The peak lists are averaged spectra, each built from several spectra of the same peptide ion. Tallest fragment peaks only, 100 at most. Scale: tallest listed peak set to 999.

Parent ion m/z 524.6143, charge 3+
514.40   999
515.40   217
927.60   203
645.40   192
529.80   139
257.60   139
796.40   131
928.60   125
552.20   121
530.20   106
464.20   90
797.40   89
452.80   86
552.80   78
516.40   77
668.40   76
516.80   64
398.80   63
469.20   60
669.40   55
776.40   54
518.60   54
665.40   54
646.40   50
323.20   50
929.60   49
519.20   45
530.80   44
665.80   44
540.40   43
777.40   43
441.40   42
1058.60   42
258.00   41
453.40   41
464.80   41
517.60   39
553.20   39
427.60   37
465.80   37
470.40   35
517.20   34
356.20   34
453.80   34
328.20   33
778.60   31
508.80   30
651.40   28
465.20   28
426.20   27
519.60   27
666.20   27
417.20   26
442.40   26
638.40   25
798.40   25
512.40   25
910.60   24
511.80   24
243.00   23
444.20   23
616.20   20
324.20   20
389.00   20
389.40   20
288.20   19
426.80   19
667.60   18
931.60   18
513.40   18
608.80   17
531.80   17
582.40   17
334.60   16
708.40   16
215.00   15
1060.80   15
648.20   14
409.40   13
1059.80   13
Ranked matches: {"LELIAQQMMPEIR": 0.99}
PTMs: none
Cleavages seen: 9 of 12
Residues the ladder does not order: L1-E2, E11-R13
Peaks accounted for:
y4++	257.60
a3	328.20
b3	356.20
y3	417.20
y7++	452.80
b8++	464.20
b4	469.20
y4	514.40
y4 isotope	515.40
y8++	516.80
b9++	529.80
b5	540.40
y9++	552.20
y5	645.40
y5 isotope	646.40
y11++	665.40
b6	668.40
y6	776.40
b7	796.40
b8	927.60
b8 isotope	928.60
b9	1058.60

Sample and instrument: The specimen is from Danio rerio. Tandem mass spectra were obtained by CID. Expect fragment mass errors of up to 0.5 m/z.